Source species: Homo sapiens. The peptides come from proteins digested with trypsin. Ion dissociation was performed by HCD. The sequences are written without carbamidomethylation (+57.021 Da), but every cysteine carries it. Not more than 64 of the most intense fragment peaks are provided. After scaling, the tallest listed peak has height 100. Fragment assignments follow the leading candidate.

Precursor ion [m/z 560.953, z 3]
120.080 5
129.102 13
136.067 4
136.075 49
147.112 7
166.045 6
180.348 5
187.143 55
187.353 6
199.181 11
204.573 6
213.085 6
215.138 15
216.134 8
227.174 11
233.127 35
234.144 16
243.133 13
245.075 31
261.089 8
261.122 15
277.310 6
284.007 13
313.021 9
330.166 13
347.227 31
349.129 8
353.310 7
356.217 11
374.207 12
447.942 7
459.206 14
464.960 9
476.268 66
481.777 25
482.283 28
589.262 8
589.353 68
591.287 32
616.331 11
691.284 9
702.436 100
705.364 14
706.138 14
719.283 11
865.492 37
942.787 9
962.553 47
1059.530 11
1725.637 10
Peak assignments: y1 +K (147.112) | y2 +S (234.144) | y3 +L (347.227) | y4 +E (476.268) | y5 +I (589.353) | y6 +L (702.436) | y7 +Y (865.492) | y8 +P (962.553) | y8^2 (481.777) | b2 +TL (215.138) | b3 +D (330.166) | b4 +Q[+0.9840] (459.206) | b6 +ME (719.283) | y1-H2O (129.102) | y2-H2O (216.134) | a2 (187.143) | internal LI-CO (199.181) | internal LI (227.174) | internal PY-CO (233.127) | internal IE (243.133) | internal DQ[+0.9840] (245.075) | internal Q[+0.9840]M (261.089) | internal PY (261.122) | internal LIE (356.217) | internal PYL (374.207) | internal PYLIE (616.331) | imm. Y (136.075) | y8^2+i (482.283)
Possible sequences:
1. TLDQ[+0.9840]MEPYLIELSK | likely, 65%
2. TLDQMEPYLIELSK at M+1 | unlikely, 20%
The 1 Da shift has two readings: isotope or deamidation.
Protein: Diphthine--ammonia ligase (DPH6, Q7L8W6)
Species: Homo sapiens
Precursor neutral mass: 1679.837 Da